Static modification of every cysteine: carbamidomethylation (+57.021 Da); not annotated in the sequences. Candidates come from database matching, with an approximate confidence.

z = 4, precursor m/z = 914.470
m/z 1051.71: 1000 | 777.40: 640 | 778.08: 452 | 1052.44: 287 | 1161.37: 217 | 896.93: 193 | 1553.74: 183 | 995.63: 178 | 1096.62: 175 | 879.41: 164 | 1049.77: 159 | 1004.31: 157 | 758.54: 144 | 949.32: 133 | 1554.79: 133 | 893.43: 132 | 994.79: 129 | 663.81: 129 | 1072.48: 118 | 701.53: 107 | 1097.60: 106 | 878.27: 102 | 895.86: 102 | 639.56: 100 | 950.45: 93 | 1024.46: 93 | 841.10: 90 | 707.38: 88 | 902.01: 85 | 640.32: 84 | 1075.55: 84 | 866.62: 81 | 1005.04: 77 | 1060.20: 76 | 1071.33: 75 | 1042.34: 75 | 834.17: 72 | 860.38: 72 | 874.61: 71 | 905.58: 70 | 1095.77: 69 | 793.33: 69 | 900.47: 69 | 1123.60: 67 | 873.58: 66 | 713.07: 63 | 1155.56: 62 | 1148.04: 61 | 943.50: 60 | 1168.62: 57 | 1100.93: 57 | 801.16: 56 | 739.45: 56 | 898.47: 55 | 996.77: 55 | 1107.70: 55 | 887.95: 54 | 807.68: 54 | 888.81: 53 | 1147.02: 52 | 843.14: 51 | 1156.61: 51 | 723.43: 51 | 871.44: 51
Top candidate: TAHSVVRPASEAAPAASGAGAELPPGFDPQGILEDIR (prob. 0.90)
Calculated mass: 3653.8438 Da | Organism: Magallana gigas
Ions assigned: b13²⁺ at 639.56; b22³⁺ at 663.81; b23³⁺ at 701.53; y6 at 758.54; y14²⁺ at 777.40; b19²⁺ at 866.62; y16²⁺ at 898.47; y8 at 943.50; b32³⁺ at 1004.31; b23²⁺ at 1051.71; y22-H2O²⁺ at 1096.62; y10 at 1155.56; y10 isotope at 1156.61; y14 at 1553.74; y14 isotope at 1554.79

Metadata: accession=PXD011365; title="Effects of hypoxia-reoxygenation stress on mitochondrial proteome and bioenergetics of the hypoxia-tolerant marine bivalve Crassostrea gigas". The sample under study is from Magallana gigas. Sample details: material: gill mitochondria; extract: phosphoprotein-enriched mitochondrial proteins. Enzyme used for proteolysis: trypsin. Expect fragment mass errors of up to 0.5 m/z.